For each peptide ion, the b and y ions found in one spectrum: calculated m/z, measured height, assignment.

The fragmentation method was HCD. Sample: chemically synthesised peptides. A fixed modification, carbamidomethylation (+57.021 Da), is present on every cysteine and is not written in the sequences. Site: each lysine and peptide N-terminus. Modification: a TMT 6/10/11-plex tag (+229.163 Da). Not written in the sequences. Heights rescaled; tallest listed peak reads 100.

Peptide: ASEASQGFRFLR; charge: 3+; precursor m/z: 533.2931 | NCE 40
(517.282 100) = b3
(175.119 86) = y1
(588.319 63) = b4
(388.239 30) = b2
(435.271 26) = y3
(675.351 24) = b5
(541.299 23) = y9++
(582.304 23) = b9++
(649.336 18) = y11++
(301.207 17) = b1
(712.380 16) = b11++
(288.203 10) = y2
(860.431 9) = b7
(655.838 7) = b10++
(803.410 6) = b6
(605.820 5) = y10++
(398.235 4) = y6++
(505.780 4) = y8++
(795.462 4) = y6
(1010.553 4) = y8
(462.264 3) = y7++
(1007.500 3) = b8
(296.190 2) = y4++
(369.724 2) = y5++
(1081.590 2) = y9
(738.441 1) = y5
(923.521 1) = y7

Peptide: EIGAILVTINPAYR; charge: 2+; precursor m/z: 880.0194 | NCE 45
(359.213 100) = b1
(600.355 66) = b4
(713.440 49) = b5
(175.119 40) = y1
(529.318 40) = b3
(506.272 26) = y4
(826.524 24) = b6
(472.297 19) = b2
(338.182 7) = y2
(620.315 7) = y5
(925.592 6) = b7
(1046.599 5) = y9
(733.399 4) = y6
(834.447 4) = y7
(933.515 3) = y8
(1287.742 3) = y12
(409.219 2) = y3
(1026.640 2) = b8
(1400.826 2) = y13
(1159.683 1) = y10
(1230.720 1) = y11

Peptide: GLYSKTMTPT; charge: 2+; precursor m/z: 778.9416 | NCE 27
(670.886 100) = b8++
(620.362 24) = b7++
(217.118 8) = y2
(1340.765 8) = b8
(554.842 6) = b6++
(400.276 4) = b2
(563.339 4) = b3
(994.544 4) = y7
(1157.607 4) = y8
(1239.717 4) = b7
(318.166 3) = y3
(504.318 3) = b5++
(287.192 2) = b1
(719.412 2) = b9++
(907.512 2) = y6
(1007.629 1) = b5
(1108.677 1) = b6
(1270.691 1) = y9

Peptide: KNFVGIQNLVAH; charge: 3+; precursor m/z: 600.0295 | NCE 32
(680.411 100) = b8++
(156.077 90) = y1
(736.953 78) = b9++
(227.114 43) = y2
(786.487 38) = b10++
(822.006 35) = b11++
(623.390 24) = b7++
(559.360 16) = b6++
(502.818 9) = b5++
(474.308 8) = b4++
(326.182 5) = y3
(424.773 4) = b3++
(851.473 3) = y8
(1117.713 3) = b6

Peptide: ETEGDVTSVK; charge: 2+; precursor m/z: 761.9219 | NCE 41
(761.352 100) = b5
(376.276 58) = y1
(359.213 43) = b1
(562.376 28) = y3
(663.424 28) = y4
(589.303 25) = b3
(860.420 24) = b6
(475.344 21) = y2
(460.260 19) = b2
(961.468 17) = b7
(934.541 15) = y7
(1048.500 15) = b8
(1164.631 13) = y9
(646.325 9) = b4
(1063.583 7) = y8
(1147.568 7) = b9
(877.519 4) = y6

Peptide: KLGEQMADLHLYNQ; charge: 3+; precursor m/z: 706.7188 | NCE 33
(666.373 100) = b8++
(722.915 84) = b9++
(791.445 17) = b10++
(261.119 11) = y2
(147.076 10) = y1
(507.821 8) = b5++
(573.341 6) = b6++
(443.792 5) = b4++
(608.860 5) = b7++
(424.183 4) = y3
(847.987 4) = b11++
(294.218 2) = b1++
(537.267 2) = y4
(787.410 2) = y6
(1331.739 2) = b8
(1444.823 2) = b9
(587.428 1) = b1
(674.326 1) = y5

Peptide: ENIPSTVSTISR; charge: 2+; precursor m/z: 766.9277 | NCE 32
(947.516 100) = y9
(586.340 53) = b3
(473.256 41) = b2
(1174.643 26) = y11
(359.213 20) = b1
(175.119 18) = y1
(871.472 12) = b6
(1060.600 12) = y10
(970.541 11) = b7
(1057.573 7) = b8
(1158.620 7) = b9
(474.261 6) = y9++
(850.463 6) = y8
(563.315 5) = y5
(770.425 5) = b5
(1271.704 4) = b10
(262.151 3) = y2
(375.235 3) = y3
(476.283 3) = y4
(763.431 3) = y7
(662.383 2) = y6
(683.393 2) = b4

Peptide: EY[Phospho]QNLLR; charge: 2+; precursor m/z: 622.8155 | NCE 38
(175.119 100) = y1
(844.344 60) = b4
(957.428 37) = b5
(1070.512 21) = b6
(359.213 18) = b1
(288.203 17) = y2
(730.301 16) = b3
(602.242 13) = b2
(886.418 13) = y6
(401.287 11) = y3
(515.330 6) = y4
(643.389 4) = y5

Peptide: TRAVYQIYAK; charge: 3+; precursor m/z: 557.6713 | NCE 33
(610.376 100) = y3
(474.777 98) = b6++
(447.313 77) = y2
(531.319 67) = b7++
(376.276 37) = y1
(612.851 34) = b8++
(723.460 29) = y4
(410.748 13) = b5++
(648.369 13) = b9++
(948.546 11) = b6
(305.692 8) = y3++
(1061.630 6) = b7
(329.216 5) = b4++
(820.488 5) = b5
(851.519 5) = y5
(244.163 4) = b2++
(279.682 3) = b3++
(1224.694 2) = b8